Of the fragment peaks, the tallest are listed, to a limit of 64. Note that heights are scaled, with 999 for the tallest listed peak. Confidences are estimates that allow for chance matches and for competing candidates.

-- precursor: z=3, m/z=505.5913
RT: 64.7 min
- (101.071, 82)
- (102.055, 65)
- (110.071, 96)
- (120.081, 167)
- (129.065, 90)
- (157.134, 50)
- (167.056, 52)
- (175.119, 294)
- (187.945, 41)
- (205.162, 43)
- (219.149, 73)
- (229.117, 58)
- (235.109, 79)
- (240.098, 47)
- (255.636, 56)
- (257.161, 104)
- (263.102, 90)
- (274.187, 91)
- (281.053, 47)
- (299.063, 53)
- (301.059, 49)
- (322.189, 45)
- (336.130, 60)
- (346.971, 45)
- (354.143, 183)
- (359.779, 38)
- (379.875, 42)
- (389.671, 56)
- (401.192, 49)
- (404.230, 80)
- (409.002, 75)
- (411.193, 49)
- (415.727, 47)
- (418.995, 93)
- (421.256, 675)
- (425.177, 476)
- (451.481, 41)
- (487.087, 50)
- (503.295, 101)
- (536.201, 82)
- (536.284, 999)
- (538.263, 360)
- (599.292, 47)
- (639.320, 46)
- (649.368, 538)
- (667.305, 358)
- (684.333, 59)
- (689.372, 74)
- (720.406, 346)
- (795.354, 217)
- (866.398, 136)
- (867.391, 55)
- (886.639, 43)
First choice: DTHALEQALDFVR - 0.99
Modified residues: none; Molecular formula: C66H103N19O22; Calculated mass: 1513.7525 Da; Intensity explained: 75%; Bonds covered: 10 of 12; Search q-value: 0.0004; Precursor neutral mass: 1513.752 Da
Marked peaks:
imm(Q)	101.071
imm(E)	102.055
imm(H)	110.071
imm(F)	120.081
y1	175.119
internal LD	229.117
internal DF-CO	235.109
y2-NH3	257.161
internal DF	263.102
y2	274.187
internal HAL	322.189
b3-H2O	336.130
b3	354.143
b7-NH3^2+	389.671
y3-NH3	404.230
y7-H2O^2+	415.727
y3	421.256
b4	425.177
y4	536.284
b5	538.263
y5	649.368
b6	667.305
y6	720.406
b8	866.398

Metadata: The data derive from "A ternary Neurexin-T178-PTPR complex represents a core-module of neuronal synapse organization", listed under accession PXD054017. The study covers Mus musculus and Rattus norvegicus. Protease: trypsin.